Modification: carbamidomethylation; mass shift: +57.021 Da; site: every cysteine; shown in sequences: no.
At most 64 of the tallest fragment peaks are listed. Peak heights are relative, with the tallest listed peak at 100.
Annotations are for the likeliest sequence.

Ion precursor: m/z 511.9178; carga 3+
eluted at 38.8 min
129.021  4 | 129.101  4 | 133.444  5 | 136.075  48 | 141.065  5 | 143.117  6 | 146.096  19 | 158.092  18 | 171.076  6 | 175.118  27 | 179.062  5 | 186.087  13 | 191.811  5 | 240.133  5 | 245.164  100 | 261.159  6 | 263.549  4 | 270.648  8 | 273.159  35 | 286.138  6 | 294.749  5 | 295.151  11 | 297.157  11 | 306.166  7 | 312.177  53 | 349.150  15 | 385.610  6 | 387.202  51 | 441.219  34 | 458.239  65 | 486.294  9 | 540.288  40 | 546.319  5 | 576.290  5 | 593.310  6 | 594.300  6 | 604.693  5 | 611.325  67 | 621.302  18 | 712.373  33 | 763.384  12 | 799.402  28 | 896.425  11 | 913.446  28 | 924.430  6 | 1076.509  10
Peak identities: y1 = 175.118, y2 = 312.177, y3 = 441.219, y4 = 540.288, y4²⁺ = 270.648, y5 = 611.325, y5²⁺ = 306.166, y6 = 712.373, y7 = 799.402, y8 = 913.446, y9 = 1076.509, b2 = 273.159, b3 = 387.202, b4 = 458.239, b5 = 621.302, y1-NH3 = 158.092, y2-NH3 = 295.151, y5-H2O = 593.310, y5-NH3 = 594.300, y5-H2O²⁺ = 297.157, y8-NH3 = 896.425, a1 = 146.096, a2 = 245.164, internal NA = 186.087, internal NAY = 349.150, Imm-Y = 136.075
Best candidate: [Delta:H(2)C(2)]-FVNAYNSTAVEHR
Posterior probability: 90%
PTMs: an acetaldehyde adduct on the N-terminus
Monoisotopic mass: 1532.7372 Da
Cleavages seen: 11 of 12
Source protein: SusC-like TonB-dependent receptor (Fjoh_1560, A5FJN2)
Location: 576-588
Species: Flavobacterium johnsoniae
Precursor neutral mass: 1532.732 Da

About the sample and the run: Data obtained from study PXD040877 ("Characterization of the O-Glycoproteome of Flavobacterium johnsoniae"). Source organism: Flavobacterium johnsoniae UW101. The sample: strain: UW101; extract: SDS-PAGE gel bands, trypsin digest. The sample was digested using trypsin. Spectrometer: Orbitrap Fusion Lumos.